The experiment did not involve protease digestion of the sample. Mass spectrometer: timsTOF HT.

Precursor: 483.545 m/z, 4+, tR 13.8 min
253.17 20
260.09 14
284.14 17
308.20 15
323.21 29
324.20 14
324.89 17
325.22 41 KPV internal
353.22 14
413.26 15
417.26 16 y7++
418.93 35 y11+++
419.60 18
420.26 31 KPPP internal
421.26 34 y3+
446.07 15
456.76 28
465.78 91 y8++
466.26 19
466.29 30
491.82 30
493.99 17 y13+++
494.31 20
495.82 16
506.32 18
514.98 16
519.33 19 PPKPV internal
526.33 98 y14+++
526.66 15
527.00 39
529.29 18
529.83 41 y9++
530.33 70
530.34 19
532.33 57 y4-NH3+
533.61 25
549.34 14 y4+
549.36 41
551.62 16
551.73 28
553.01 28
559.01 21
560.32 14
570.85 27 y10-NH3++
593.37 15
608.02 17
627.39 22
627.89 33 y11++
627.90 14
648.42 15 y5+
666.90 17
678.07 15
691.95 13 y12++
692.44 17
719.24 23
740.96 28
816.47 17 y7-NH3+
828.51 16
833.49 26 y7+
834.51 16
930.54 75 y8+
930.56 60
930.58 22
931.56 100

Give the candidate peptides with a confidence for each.
(ac)-SKPPPKPVKPGQVKVFR, probability 98%

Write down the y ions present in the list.
y3, y4, y5, y7, y8, y9, y11, y12, y13 and y14.